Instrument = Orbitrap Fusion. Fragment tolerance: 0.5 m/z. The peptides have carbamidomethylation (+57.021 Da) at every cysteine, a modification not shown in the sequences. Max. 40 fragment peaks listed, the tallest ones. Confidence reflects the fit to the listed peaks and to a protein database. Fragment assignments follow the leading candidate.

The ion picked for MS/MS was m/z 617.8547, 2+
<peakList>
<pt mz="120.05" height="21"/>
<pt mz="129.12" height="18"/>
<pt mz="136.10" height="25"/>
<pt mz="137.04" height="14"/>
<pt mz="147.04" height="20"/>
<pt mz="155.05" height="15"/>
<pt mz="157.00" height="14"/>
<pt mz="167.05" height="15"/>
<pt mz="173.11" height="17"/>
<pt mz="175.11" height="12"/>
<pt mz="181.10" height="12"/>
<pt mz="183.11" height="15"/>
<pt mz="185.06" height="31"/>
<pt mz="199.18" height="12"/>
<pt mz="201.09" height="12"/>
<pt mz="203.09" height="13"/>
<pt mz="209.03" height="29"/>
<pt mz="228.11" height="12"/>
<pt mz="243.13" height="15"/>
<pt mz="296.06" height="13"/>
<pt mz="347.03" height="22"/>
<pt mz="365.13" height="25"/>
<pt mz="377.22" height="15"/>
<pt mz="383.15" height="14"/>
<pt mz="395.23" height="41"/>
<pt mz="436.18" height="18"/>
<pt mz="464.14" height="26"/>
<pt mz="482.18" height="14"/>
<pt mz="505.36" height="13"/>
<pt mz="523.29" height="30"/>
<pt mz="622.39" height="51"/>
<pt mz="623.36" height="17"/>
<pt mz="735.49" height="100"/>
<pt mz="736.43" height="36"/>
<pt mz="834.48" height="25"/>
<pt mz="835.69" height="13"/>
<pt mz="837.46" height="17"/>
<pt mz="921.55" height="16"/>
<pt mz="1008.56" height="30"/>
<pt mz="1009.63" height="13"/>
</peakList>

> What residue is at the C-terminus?
Arginine, written R.

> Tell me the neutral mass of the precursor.
From (m/z − 1.00728) × 2 we get 1233.695 Da.

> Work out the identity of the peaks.
167.05 y1-H2O; 185.06 y1; 199.18 a2; 209.03 b2-H2O; 296.06 b3-H2O; 377.22 y3-H2O; 383.15 b4-H2O; 395.23 y3; 482.18 b5-H2O; 523.29 y4; 622.39 y5; 623.36 y5 isotope; 735.49 y6; 736.43 y6 isotope; 834.48 y7; 921.55 y8; 1008.56 y9; 1009.63 y9 isotope

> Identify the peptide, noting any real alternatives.
EPSSVLVQPLR[Label:13C(6)15N(4)]
Reliability: 99%

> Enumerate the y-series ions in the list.
y1, y3, y4, y5, y6, y7, y8 and y9.

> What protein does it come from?
La-related protein 4 (LARP4, Q71RC2), residues 629 to 639.